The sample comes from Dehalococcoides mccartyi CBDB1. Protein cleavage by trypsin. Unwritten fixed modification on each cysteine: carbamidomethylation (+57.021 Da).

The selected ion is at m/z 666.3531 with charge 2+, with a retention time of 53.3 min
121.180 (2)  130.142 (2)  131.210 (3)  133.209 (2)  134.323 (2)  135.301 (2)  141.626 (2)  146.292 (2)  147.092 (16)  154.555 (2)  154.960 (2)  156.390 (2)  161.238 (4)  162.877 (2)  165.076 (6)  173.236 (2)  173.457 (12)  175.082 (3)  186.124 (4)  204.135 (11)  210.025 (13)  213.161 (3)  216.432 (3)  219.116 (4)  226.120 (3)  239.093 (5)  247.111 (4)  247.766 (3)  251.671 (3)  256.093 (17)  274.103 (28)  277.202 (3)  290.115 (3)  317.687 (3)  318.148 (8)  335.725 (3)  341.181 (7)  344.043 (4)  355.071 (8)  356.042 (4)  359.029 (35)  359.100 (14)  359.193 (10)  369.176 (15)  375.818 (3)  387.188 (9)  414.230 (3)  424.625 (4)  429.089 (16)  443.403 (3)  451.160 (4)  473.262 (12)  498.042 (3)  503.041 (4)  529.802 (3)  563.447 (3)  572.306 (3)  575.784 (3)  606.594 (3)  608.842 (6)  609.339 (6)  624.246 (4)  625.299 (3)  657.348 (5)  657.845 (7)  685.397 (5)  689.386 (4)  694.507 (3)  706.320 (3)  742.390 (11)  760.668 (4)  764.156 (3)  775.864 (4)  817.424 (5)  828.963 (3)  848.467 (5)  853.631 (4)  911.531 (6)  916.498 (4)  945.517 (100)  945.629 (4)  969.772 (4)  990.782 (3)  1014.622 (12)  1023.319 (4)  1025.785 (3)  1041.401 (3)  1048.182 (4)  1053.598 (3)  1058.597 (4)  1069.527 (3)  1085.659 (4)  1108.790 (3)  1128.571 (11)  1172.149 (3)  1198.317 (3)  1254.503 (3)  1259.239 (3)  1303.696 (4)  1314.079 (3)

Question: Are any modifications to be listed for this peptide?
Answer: Yes, it carries deamidation on N1.

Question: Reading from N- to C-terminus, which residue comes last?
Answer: That is lysine (K).

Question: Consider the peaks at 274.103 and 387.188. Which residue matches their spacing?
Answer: The distance between the peaks is 113.085, which fits the residue mass of leucine or isoleucine (L/I), 113.084.

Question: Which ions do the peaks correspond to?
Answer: 204.135 y2, 572.306 y5, 685.397 y6, 848.467 y7, 945.517 y8, 473.262 y8++, 1058.597 y9, 529.802 y9++, 608.842 y11++, 274.103 b3, 387.188 b4, 916.498 b8, 1128.571 b10, 186.124 y2-H2O, 256.093 b3-H2O, 369.176 b4-H2O, 742.390 b7-H2O, 359.193 a4, 657.348 p-H2O++, 657.845 p-NH3++, 609.339 y11++ 13C

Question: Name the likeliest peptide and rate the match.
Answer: N(deam)GTLPYLRPDGK, 99%

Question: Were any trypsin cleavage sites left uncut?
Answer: None present.